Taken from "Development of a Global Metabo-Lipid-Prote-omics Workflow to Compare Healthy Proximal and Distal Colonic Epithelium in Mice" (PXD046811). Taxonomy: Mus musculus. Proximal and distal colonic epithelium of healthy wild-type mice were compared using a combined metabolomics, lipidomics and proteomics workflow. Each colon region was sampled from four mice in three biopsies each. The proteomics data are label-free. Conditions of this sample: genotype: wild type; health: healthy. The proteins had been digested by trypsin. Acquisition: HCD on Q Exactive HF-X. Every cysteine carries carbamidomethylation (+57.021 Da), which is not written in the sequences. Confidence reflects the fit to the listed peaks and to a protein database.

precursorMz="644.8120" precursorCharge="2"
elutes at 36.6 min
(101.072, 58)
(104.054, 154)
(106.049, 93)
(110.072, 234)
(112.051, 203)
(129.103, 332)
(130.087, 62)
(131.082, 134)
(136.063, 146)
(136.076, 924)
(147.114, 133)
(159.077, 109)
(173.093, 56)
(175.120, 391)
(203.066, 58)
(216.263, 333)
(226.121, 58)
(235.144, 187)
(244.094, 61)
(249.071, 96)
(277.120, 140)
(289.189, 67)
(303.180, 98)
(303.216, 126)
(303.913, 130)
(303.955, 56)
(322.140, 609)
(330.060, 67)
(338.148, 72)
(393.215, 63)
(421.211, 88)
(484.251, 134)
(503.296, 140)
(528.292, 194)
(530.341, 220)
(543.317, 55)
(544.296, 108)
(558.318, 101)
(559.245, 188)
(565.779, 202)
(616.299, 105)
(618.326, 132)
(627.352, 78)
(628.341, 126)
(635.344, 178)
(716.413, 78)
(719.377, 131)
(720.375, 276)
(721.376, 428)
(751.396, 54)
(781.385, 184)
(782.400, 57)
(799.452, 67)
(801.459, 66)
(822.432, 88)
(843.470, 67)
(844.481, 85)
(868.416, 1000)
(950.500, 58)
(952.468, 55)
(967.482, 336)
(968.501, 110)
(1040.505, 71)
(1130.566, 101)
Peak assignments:
175.120,y1
303.216,y2
503.296,y4
618.326,y5
781.385,y6
868.416,y7
967.482,y8
484.251,y8++
1130.566,y9
565.779,y9++
159.077,b2
322.140,b3
421.211,b4
131.082,a2
393.215,a4
136.076,Imm-Y
Candidates:
  SAYVSYDAEKR (99%)
Elemental formula: C56H85N15O20 | Monoisotopic mass: 1287.6095 Da | Precursor error: -0.1 ppm | Intensity explained: 44% | Backbone bonds with an ion: 8 of 10 | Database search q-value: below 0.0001 | Protein match: Transmembrane protein 106B (Tmem106b, Q80X71) | Position in protein: 131-141 | Protein's organism: Mus musculus | Residues the ladder does not order: S1-A2, A8-E9